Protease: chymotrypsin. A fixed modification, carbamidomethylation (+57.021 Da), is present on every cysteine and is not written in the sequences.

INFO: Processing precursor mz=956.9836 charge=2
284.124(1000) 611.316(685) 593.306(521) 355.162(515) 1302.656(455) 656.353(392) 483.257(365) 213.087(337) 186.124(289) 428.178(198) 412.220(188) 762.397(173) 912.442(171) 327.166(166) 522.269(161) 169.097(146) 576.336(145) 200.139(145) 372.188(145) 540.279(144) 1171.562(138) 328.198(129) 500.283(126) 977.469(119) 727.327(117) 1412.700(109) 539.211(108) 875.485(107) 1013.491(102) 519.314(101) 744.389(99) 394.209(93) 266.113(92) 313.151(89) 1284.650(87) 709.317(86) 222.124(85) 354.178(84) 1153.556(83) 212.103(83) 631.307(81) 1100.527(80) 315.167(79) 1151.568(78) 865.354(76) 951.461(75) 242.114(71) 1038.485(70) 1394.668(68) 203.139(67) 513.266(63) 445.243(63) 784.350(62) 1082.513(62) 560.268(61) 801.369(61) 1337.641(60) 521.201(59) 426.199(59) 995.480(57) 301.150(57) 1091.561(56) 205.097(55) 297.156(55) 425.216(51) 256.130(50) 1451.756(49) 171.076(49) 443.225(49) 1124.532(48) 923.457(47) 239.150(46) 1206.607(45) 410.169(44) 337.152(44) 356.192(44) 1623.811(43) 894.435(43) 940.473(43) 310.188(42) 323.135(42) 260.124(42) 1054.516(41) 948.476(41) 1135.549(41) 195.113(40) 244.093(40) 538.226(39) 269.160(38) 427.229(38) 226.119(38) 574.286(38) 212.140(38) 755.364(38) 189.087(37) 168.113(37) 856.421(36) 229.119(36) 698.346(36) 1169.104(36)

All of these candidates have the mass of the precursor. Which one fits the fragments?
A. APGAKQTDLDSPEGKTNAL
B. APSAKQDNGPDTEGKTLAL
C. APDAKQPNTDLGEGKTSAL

APDAKQPNTDLGEGKTSAL, choice C.

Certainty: secure
Peaks accounted for: 203.139: y2 | 519.314: y5 | 576.336: y6 | 762.397: y8 | 875.485: y9 | 1091.561: y11 | 1302.656: y13 | 169.097: b2 | 284.124: b3 | 355.162: b4 | 483.257: b5 | 611.316: b6 | 923.457: b9 | 1038.485: b10 | 1151.568: b11 | 1337.641: b13 | 1394.668: b14 | 1623.811: b16 | 744.389: y8-H2O | 1284.650: y13-H2O | 1412.700: y14-H2O | 266.113: b3-H2O | 337.152: b4-H2O | 593.306: b6-H2O | 256.130: a3 | 327.166: a4 | 948.476: p-NH3++ | 171.076: internal TS-H2O | 186.124: internal GK | 189.087: internal TS | 200.139: internal AK | 212.103: internal PN | 213.087: internal PD | 226.119: internal QP | 229.119: internal DL | 242.114: internal TSA-H2O | 244.093: internal GEG | 260.124: internal TSA | 313.151: internal PNT | 315.167: internal DAK | 328.198: internal AKQ | 372.188: internal GEGK | 412.220: internal PDAK | 428.178: internal PNTD | 443.225: internal DAKQ | 540.279: internal PDAKQ